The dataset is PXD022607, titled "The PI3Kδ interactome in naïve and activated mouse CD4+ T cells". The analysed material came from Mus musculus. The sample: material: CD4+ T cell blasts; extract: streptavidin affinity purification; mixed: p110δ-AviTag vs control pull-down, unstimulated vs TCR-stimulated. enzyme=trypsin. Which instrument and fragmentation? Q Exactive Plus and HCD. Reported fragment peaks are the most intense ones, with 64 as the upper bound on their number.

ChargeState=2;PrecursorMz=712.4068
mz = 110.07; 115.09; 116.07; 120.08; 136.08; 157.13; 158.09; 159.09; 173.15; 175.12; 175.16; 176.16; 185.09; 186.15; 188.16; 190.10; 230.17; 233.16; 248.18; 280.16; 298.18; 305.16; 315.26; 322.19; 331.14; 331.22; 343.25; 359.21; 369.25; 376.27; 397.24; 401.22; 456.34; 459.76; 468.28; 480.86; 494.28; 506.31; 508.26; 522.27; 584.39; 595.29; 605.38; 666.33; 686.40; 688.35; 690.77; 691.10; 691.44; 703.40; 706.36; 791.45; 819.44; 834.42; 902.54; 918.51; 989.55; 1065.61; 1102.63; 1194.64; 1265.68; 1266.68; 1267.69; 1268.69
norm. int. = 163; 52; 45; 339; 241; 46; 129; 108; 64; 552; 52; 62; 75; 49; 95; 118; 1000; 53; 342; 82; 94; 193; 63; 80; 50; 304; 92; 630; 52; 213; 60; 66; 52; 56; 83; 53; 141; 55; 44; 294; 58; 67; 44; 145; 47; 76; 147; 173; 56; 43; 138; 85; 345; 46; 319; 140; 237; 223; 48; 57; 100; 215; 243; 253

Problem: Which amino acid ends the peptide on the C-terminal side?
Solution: That is arginine (R).

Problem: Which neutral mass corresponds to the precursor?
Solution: With 1.00728 as the proton mass, (m/z − 1.00728) × 2 = 1422.799 Da.

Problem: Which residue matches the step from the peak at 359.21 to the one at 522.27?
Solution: Taking the difference yields 163.06, in agreement with tyrosine (Y), residue mass 163.06.

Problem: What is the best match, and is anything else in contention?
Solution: (tmt)-EYPSLVAIFR - 0.99

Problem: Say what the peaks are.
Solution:
- 175.12: y1
- 322.19: y2
- 506.31: y4
- 605.38: y5
- 902.54: y8
- 1065.61: y9
- 359.21: b1
- 522.27: b2
- 706.36: b4
- 819.44: b5
- 918.51: b6
- 989.55: b7
- 1102.63: b8
- 158.09: y1-NH3
- 305.16: y2-NH3
- 688.35: b4-H2O
- 331.22: a1
- 494.28: a2
- 791.45: a5
- 703.40: prec-H2O++
- 185.09: PS internal
- 280.16: PSL-H2O internal
- 298.18: PSL internal
- 397.24: PSLV internal
- 468.28: PSLVA internal
- 120.08: immonium F
- 136.08: immonium Y
- 230.17: cleaved tag

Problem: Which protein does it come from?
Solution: Sp110 nuclear body protein (Sp110, Q8BVK9), residues 92 to 101; the same sequence is also encoded elsewhere (other genes: 5).

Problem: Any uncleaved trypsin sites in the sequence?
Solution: Zero.

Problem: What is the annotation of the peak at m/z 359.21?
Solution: The peak at m/z 359.21 belongs to b1, i.e. the first residue (E), charge 1+.